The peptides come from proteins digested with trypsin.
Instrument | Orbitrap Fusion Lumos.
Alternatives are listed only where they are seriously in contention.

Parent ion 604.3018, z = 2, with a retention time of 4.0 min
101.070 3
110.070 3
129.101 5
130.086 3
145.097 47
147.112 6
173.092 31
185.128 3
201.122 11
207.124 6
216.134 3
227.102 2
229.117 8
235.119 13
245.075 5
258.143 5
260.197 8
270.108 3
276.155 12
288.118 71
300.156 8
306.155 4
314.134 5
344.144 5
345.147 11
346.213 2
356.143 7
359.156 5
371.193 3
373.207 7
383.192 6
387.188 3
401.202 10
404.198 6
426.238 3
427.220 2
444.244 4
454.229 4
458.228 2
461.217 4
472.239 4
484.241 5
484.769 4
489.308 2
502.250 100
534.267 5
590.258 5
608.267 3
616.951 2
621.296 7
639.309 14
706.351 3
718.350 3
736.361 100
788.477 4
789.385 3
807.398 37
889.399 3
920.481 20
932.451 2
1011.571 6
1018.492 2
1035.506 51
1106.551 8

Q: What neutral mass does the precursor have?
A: Neutral mass: 1206.589 Da; formula: (m/z − 1.00728) × 2.

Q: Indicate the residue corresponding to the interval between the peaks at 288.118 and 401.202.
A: They sit 113.084 apart, and that matches leucine or isoleucine (L/I) (residue mass 113.084).

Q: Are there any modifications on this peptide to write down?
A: No, nothing to report.

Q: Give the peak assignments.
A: imm. H 110.07, y1-18 129.10, y1-17 130.09, a2 145.10, y1 147.11, b2 173.09, int LA 185.13, int DL-28 201.12, int PH-28 207.12, int PE 227.10, int DL 229.12, int PH 235.12, y2-18 258.14, b3-18 270.11, y2 276.16, b3 288.12, int ADL 300.16, int APH 306.16, int PEE 356.14, int ADLA 371.19, a4 373.21, b4-18 383.19, y3-18 387.19, b4 401.20, y7(2+) 404.20, a5 444.24, b5-18 454.23, int PHPE 461.22, b5 472.24, y4-18 484.24, y4 502.25, int PHPEE 590.26, y5-18 621.30, y5 639.31, b7 706.35, y6-18 718.35, y6 736.36, y7-18 789.39, y7 807.40, y8 920.48, b9 932.45, y9 1035.51, y10 1106.55

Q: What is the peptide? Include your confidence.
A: TADLAPHPEEK (99%)